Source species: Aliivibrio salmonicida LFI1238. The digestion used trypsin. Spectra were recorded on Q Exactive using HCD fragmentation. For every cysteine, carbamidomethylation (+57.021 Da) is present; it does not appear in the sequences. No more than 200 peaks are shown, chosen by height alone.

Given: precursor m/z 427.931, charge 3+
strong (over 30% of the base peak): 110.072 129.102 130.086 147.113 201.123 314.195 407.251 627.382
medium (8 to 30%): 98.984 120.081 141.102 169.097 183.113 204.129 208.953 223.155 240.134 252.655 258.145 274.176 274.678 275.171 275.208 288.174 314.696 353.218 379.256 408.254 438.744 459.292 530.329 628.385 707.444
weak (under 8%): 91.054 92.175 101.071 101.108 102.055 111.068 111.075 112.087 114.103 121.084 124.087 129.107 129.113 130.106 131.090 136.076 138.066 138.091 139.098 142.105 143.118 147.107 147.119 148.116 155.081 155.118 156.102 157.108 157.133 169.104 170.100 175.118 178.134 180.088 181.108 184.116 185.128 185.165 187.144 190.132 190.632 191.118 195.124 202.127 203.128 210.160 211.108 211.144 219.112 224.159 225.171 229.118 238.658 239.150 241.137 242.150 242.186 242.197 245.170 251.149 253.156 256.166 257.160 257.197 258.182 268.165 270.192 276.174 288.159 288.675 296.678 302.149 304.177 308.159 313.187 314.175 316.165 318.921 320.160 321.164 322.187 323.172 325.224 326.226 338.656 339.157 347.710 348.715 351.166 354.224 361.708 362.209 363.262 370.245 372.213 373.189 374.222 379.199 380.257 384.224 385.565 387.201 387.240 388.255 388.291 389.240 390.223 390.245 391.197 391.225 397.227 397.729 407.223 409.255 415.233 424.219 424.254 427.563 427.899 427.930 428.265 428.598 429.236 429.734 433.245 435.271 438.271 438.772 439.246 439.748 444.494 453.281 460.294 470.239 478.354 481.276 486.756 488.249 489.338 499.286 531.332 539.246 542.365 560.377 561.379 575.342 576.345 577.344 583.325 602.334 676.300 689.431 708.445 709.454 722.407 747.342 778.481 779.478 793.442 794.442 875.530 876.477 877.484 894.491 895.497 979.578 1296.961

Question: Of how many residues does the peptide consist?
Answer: 11 amino acid residues.

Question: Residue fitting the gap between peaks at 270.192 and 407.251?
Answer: Observed difference: 137.059. Matching residue: histidine (H). Residue mass: 137.059.

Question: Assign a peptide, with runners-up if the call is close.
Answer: RLHPAFATLKK, very high

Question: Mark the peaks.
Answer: 147.11 -> y(1)+; 275.21 -> y(2)+; 388.29 -> y(3)+; 489.34 -> y(4)+; 245.17 -> y(4)++; 560.38 -> y(5)+; 707.44 -> y(6)+; 778.48 -> y(7)+; 875.53 -> y(8)+; 438.27 -> y(8)++; 270.19 -> b(2)+; 407.25 -> b(3)+; 204.13 -> b(3)++; 252.66 -> b(4)++; 575.34 -> b(5)+; 288.17 -> b(5)++; 722.41 -> b(6)+; 361.71 -> b(6)++; 793.44 -> b(7)+; 397.23 -> b(7)++; 894.49 -> b(8)+; 129.10 -> y(1)-H2O+; 130.09 -> y(1)-NH3+; 257.20 -> y(2)-H2O+; 258.18 -> y(2)-NH3+; 542.37 -> y(5)-H2O+; 689.43 -> y(6)-H2O+; 389.24 -> b(3)-H2O+; 390.22 -> b(3)-NH3+; 195.12 -> b(3)-H2O++; 876.48 -> b(8)-H2O+; 438.74 -> b(8)-H2O++; 129.11 -> a(1)+; 242.20 -> a(2)+; 379.26 -> a(3)+; 427.93 -> parent+++; 302.15 -> int(FAT-H2O); 316.17 -> int(PAF); 320.16 -> int(FAT); 387.20 -> int(PAFA); 391.20 -> int(AFAT); 433.25 -> int(FATL); 488.25 -> int(PAFAT); 101.11 -> imm K; 110.07 -> imm H; 112.09 -> imm R-NH3; 120.08 -> imm F; 111.08 -> imm H M+1; 121.08 -> imm F M+1; 131.09 -> y(1)-NH3+ M+1; 148.12 -> y(1)+ M+1; 253.16 -> b(4)++ M+1; 288.68 -> b(5)++ M+1; 321.16 -> int(FAT) M+1; 380.26 -> a(3)+ M+1; 390.25 -> b(3)-H2O+ M+1; 391.23 -> b(3)-NH3+ M+1; 397.73 -> b(7)++ M+1; 408.25 -> b(3)+ M+1; 409.26 -> b(3)+ M+2; 428.27 -> parent+++ M+1; 428.60 -> parent+++ M+2; 438.77 -> y(8)++ M+1; 439.25 -> b(8)-H2O++ M+1; 439.75 -> b(8)-H2O++ M+2; 561.38 -> y(5)+ M+1; 576.35 -> b(5)+ M+1; 708.45 -> y(6)+ M+1; 709.45 -> y(6)+ M+2; 779.48 -> y(7)+ M+1; 877.48 -> b(8)-H2O+ M+1; 895.50 -> b(8)+ M+1
Looks chimeric with: HIALVAHDNYK [z=3] - 251.15 -> b(2)+; 322.19 -> b(3)+; 424.22 -> y(3)+; 435.27 -> b(4)+; 539.25 -> y(4)+; 676.30 -> y(5)+; 747.34 -> y(6)+